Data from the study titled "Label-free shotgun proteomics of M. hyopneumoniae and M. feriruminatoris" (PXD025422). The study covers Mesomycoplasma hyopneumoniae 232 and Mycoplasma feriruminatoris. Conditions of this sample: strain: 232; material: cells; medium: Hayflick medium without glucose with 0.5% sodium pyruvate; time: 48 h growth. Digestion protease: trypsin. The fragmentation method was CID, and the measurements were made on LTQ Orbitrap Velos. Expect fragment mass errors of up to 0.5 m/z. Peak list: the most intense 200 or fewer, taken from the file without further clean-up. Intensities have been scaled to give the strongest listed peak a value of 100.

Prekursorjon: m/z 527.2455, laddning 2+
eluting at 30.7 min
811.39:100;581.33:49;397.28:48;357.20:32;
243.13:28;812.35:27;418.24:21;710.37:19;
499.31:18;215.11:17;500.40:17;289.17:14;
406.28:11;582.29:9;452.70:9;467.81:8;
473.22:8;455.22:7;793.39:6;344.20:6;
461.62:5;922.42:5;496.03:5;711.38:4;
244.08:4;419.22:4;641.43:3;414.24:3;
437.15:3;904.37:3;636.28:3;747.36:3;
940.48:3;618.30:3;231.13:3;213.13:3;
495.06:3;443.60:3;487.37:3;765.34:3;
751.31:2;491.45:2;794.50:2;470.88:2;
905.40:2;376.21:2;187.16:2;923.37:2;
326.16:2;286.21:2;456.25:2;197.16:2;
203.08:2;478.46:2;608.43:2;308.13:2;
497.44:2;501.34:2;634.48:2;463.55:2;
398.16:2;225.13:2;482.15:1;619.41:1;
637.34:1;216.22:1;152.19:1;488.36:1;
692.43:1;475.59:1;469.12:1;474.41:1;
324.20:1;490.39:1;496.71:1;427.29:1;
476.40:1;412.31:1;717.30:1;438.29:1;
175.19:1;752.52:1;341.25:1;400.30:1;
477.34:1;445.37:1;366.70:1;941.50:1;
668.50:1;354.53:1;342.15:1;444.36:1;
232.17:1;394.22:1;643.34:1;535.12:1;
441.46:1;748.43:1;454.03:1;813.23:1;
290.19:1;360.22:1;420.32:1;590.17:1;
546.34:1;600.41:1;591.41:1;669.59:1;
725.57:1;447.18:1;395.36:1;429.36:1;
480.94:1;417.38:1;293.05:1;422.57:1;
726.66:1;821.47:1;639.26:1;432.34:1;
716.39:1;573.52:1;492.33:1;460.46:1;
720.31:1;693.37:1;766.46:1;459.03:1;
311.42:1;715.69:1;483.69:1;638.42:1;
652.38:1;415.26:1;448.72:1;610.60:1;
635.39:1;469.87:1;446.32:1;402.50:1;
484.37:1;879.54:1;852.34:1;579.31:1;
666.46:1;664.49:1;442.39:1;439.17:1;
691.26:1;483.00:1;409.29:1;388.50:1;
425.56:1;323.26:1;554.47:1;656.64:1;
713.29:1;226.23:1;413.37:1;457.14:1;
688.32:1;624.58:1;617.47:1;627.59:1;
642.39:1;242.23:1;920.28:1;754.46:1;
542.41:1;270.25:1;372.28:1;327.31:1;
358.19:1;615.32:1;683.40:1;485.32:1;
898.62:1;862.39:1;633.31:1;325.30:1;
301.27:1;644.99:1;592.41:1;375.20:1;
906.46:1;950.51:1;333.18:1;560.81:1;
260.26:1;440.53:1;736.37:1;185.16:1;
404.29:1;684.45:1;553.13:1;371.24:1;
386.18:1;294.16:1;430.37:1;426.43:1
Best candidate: LETEYEGGR, 99%
Modifications: none
Intensity explained: 61%
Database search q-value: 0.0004
Protein match: Ribose-5-phosphate isomerase (mhp594, Q5ZZW3)
Protein positions: 126-134
Neutral mass: 1052.476 Da
Peaks accounted for: 289.17 y3 +GGR, 418.24 y4 +E, 581.33 y5 +Y, 710.37 y6 +E, 811.39 y7 +T, 406.28 y7(2+), 940.48 y8 +E, 470.88 y8(2+), 243.13 b2 +LE, 344.20 b3 +T, 473.22 b4 +E, 636.28 b5 +Y, 765.34 b6 +E, 793.39 y7-18, 397.28 y7-18(2+), 922.42 y8-18, 455.22 b4-18, 618.30 b5-18, 747.36 b6-18, 215.11 a2 or y2-17, 419.22 y4 M+1, 456.25 b4-18 M+1, 474.41 b4 M+1, 582.29 y5 M+1, 619.41 b5-18 M+1, 637.34 b5 M+1, 711.38 y6 M+1, 748.43 b6-18 M+1, 766.46 b6 M+1, 794.50 y7-18 M+1, 812.35 y7 M+1, 941.50 y8 M+1